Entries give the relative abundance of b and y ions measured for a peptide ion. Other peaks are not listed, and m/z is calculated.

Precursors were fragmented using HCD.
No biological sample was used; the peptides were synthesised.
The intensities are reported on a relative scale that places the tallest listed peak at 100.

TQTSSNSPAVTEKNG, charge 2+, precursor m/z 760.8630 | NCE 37
230.114/100% [b_2]|548.267/36% [y_5]|318.177/33% [y_3]|815.426/32% [y_8]|1291.612/20% [y_13]|331.161/17% [b_3]|
902.458/10% [y_9]|647.336/9% [y_6]|1190.565/7% [y_12]|447.220/7% [y_4]|1103.533/6% [y_11]|1016.501/6% [y_10]

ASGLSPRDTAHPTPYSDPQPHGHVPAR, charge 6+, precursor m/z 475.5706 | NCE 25
365.865/100% [y_10+++]|435.738/87% [y_8++]|548.294/69% [y_10++]|343.209/46% [y_3]|159.076/21% [b_2]|519.923/21% [y_14+++]|
649.323/19% [y_12++]|387.212/14% [y_7++]|636.358/14% [y_6]|779.381/14% [y_21+++]|779.381/14% [y_14++]|172.108/13% [y_3++]|
776.381/8% [b_15++]|870.469/8% [y_8]|290.828/6% [y_8+++]|175.119/6% [y_1]|878.432/6% [y_16++]|878.437/6% [y_24+++]|
442.277/6% [y_4]|547.273/6% [b_11++]|605.807/5% [y_11++]|513.267/4% [b_6]|877.411/4% [b_17++]|646.323/4% [b_13++]|
730.855/4% [y_13++]|318.682/4% [y_6++]|585.957/4% [y_16+++]|499.768/3% [y_9++]|655.322/3% [y_18+++]|885.442/3% [b_9]|
392.701/3% [b_8++]|431.218/3% [b_13+++]|221.642/2% [y_4++]|956.480/2% [b_10]|246.156/2% [y_2]|329.182/2% [b_4]|
290.172/1% [y_5++]

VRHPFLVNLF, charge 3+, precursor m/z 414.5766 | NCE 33
166.086/100% [y_1]|375.724/94% [b_6++]|319.182/90% [b_5++]|750.441/65% [b_6]|637.357/57% [b_5]|393.236/39% [b_3]|
963.552/30% [b_8]|849.509/28% [b_7]|425.258/27% [b_7++]|482.280/17% [b_8++]|256.177/13% [b_2]|279.170/5% [y_2]

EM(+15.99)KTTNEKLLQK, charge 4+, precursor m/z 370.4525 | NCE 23
436.764/100% [y_7++]|487.287/34% [y_8++]|388.255/26% [y_3]|501.340/26% [y_4]|401.575/25% [y_10+++]|379.742/23% [y_6++]|
147.113/22% [y_1]|275.171/16% [y_2]|450.587/15% [y_11+++]|629.434/15% [y_5]|537.811/11% [y_9++]|315.221/9% [y_5++]|
758.477/6% [y_6]|251.173/6% [y_4++]

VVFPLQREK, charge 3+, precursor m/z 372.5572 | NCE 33
385.730/100% [y_6++]|673.399/89% [y_5]|770.452/85% [y_6]|560.315/59% [y_4]|147.113/16% [y_1]|459.264/14% [y_7++]|
199.144/10% [b_2]|337.203/7% [y_5++]|432.257/6% [y_3]|276.155/2% [y_2]|917.520/2% [y_7]

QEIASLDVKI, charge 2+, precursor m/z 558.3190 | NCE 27
745.445/100% [y_7]|674.408/94% [y_6]|858.529/66% [y_8]|260.197/62% [y_2]|258.108/60% [b_2]|132.102/56% [y_1]|
359.265/44% [y_3]|587.376/24% [y_5]|474.292/23% [y_4]|371.193/21% [b_3]|492.772/17% [b_9++]|757.373/11% [b_7]|
429.768/9% [y_8++]

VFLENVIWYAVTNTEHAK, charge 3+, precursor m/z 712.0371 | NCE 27
944.484/100% [y_16++]|247.144/58% [b_2]|887.942/47% [y_15++]|970.495/39% [y_9]|800.390/36% [y_7]|1319.638/34% [y_11]|
1133.559/31% [y_10]|899.458/27% [y_8]|823.420/25% [y_14++]|1018.018/23% [y_17++]|716.865/21% [y_12++]|660.323/15% [y_11++]|
699.342/14% [y_6]|1432.722/11% [y_12]|702.382/9% [b_6]|360.228/9% [b_3]|766.399/9% [y_13++]|567.283/8% [y_10++]|
815.466/7% [b_7]|603.314/7% [b_5]|1001.545/6% [b_8]|400.698/5% [y_7++]|585.299/5% [y_5]|450.233/4% [y_8++]|
355.209/4% [y_3]|489.271/4% [b_4]|485.751/4% [y_9++]|147.113/4% [y_1]|218.150/3% [y_2]|484.251/3% [y_4]|
1164.609/2% [b_9]|1235.646/2% [b_10]

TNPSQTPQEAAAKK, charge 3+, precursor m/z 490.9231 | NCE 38
842.473/100% [y_8]|216.098/88% [b_2]|617.362/44% [y_6]|488.319/37% [y_5]|275.208/33% [y_2]|628.336/31% [y_12++]|
313.151/31% [b_3]|417.282/29% [y_4]|579.809/24% [y_11++]|943.521/24% [y_9]|147.113/21% [y_1]